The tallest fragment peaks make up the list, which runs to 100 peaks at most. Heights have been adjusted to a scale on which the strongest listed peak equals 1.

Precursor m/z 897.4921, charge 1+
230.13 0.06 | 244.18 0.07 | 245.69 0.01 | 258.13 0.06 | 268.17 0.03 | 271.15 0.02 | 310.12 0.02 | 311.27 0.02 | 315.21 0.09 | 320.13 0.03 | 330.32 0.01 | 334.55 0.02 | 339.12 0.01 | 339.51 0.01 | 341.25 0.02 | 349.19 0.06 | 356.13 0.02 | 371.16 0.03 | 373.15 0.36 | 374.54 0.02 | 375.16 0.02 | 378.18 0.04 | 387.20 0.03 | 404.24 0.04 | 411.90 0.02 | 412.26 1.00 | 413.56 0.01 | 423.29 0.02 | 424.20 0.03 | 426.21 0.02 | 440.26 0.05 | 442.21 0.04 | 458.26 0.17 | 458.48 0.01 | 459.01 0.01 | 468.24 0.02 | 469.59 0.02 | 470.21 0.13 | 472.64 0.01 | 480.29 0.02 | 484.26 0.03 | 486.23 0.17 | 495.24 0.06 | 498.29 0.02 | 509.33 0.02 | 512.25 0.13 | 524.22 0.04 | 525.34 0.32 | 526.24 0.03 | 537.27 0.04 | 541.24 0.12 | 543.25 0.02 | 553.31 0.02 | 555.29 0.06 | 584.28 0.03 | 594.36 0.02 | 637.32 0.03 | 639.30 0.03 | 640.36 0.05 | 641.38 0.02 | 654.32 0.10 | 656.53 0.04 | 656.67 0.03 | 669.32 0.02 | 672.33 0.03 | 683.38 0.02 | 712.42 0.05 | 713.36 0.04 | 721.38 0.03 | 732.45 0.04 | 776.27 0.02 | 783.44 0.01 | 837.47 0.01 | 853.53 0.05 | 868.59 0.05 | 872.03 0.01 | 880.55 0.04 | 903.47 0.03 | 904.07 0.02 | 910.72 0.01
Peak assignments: [(315.21, "y3"), (412.26, "y4"), (525.34, "y5"), (640.36, "y6"), (258.13, "b2"), (373.15, "b3"), (486.23, "b4"), (654.32, "b6"), (230.13, "a2"), (641.38, "y6 13C")]
Assignment: WADIPAPK [99%]
PTMs: none | Chemical formula: C43H64N10O11 | Calculated mass: 896.4756 Da | Share of listed intensity explained: 49% | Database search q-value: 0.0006 | Protein match: Alpha-aminoadipic semialdehyde dehydrogenase (ALDH7A1, P49419) | Residues: 102-109 | Organism: Homo sapiens | Neutral mass: 896.485 Da | Residues whose order the peaks leave open: W1-A2, P7-K8

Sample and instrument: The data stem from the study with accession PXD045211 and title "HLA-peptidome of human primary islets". Organism: Homo sapiens. Sample conditions: material: pancreatic islets; clinical group: non-diabetic donor; treatment: none (untreated); extract: HLA class I-bound peptides (W6/32 immunoprecipitation). Which protease was used? None; the peptides were measured undigested. The mass spectrometer used for acquisition was timsTOF SCP.